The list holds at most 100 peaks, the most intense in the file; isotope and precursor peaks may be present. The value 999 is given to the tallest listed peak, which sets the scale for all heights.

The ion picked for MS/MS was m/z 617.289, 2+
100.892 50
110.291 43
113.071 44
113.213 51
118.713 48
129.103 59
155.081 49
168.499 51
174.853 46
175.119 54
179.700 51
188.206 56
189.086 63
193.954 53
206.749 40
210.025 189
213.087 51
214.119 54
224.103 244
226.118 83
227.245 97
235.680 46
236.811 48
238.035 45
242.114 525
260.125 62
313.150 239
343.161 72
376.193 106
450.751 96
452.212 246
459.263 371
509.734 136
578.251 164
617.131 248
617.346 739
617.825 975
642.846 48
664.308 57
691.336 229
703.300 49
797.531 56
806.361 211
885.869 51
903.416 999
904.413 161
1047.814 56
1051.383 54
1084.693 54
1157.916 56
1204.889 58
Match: ASTAPDLSDNSR (99%)
Chemical formula: C48H80N16O22
Calculated monoisotopic mass: 1232.5633 Da
Explained intensity: 40%
Observed mass: 1232.563 Da
Order not shown by the fragments: A1-T3, S8-D9, N10-S11
Labelled peaks: 903.42 (y8); 242.11 (b3-H2O); 452.21 (y8^2); 313.15 (b4-H2O); 691.34 (y6); 806.36 (y7); 578.25 (y5); 904.41 (y8 M+1); 376.19 (y3); 189.09 (internal ST); 260.13 (b3); 175.12 (y1); 213.09 (internal PD)

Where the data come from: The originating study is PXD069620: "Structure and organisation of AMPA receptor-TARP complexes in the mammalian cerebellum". This sample is of Sus scrofa domesticus origin. Recorded for this sample: material: cerebellar synaptosome AMPA receptor complexes; treatment: GluA4 nanobody (Nb74) pull-down. Peptides were produced with trypsin as the protease. Which instrument and fragmentation? Q Exactive Plus and HCD.